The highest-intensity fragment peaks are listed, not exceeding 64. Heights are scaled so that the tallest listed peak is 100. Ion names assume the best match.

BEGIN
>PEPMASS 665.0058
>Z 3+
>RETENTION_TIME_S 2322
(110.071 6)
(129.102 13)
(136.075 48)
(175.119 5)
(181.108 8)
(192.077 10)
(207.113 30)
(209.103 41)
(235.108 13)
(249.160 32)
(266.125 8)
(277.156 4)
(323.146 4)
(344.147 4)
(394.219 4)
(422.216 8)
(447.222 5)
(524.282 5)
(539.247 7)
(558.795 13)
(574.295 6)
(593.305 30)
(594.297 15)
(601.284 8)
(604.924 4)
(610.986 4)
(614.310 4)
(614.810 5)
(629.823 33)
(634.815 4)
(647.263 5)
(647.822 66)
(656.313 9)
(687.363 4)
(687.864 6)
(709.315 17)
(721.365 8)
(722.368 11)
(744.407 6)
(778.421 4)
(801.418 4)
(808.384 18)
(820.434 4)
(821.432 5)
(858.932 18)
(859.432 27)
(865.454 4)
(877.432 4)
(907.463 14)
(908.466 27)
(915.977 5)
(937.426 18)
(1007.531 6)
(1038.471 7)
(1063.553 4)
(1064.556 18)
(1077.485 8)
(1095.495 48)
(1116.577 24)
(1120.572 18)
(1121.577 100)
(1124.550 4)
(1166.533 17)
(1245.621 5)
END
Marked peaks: 175.12 y1 +R | 593.31 y5 | 778.42 y7 +GK | 865.45 y8 +S | 1116.58 y11 +PGP | 558.80 y11(2+) | 1245.62 y12 +E | 687.36 y13(2+) +K | 801.42 y15(2+) +DL | 858.93 y16(2+) +D | 277.16 b2 +YI | 877.43 b7 | 614.31 y12-H2O(2+) | 249.16 a2 | 344.15 internal IDD | 524.28 internal PGPSGK | 136.08 imm(Y) | 614.81 y12-H2O(2+)+i | 687.86 y13(2+)+i | 859.43 y16(2+)+i
Rank 1: YIDDLKEPGPSGKPYSAR
Estimated confidence: 99%
Modifications: none; Formula: C89H137N23O29; Calculated monoisotopic mass: 1991.9953 Da; Mass error: +0.2 ppm; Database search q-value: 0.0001; Stretches of unproven order: Y1-I2, D4-L5, P8-P10, G12-K13, P14-A17
Probably co-isolated: YAGTEVDFNGEK/2 at m/z 665.30, with 235.11 b2 | 447.22 y4 | 709.32 y6 | 808.38 y7 | 937.43 y8 | 1038.47 y9 | 1095.50 y10 | 1166.53 y11

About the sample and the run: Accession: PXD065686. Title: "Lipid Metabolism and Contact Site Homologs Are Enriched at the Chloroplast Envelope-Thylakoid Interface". This sample is of Lathyrus oleraceus origin. The sample: material: chloroplast membrane fraction; extract: sucrose gradient membrane fraction, in-gel tryptic digest. Proteolysis: trypsin. For these measurements the instrument was Orbitrap Eclipse.